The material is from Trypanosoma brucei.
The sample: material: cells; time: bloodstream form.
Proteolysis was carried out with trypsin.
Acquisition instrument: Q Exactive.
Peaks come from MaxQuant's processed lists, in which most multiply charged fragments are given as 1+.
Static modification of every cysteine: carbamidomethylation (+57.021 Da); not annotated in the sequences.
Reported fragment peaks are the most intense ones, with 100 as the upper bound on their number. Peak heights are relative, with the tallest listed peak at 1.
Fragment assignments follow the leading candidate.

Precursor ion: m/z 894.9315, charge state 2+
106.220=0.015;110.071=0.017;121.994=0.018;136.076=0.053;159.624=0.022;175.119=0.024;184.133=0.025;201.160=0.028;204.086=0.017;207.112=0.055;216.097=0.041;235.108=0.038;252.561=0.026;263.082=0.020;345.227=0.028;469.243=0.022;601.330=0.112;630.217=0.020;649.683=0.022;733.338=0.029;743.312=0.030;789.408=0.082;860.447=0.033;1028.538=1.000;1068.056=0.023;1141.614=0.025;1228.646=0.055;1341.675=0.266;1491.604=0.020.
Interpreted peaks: 175.119 (y1+ +R), 601.330 (y5+), 789.408 (y7+ +ST), 860.447 (y8+ +A), 1028.538 (y10+ +PA), 1141.614 (y11+ +L), 1228.646 (y12+ +S), 216.097 (b3+ +SGA), 743.312 (b9-H2O+)
Leading candidate: SGAAGGCSLPAASTPLSER
Probability correct: 0.90
Close rivals: none close
Elemental formula: C72H121N23O28S
Calculated mass: 1787.8472 Da
Error: +0.7 ppm
Share of listed intensity explained: 65%
Bonds covered: 8 of 18
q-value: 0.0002
Organism: Trypanosoma brucei
Residues whose order the peaks leave open: S1-A3, A4-C7, P10-A11, S13-T14, P15-E18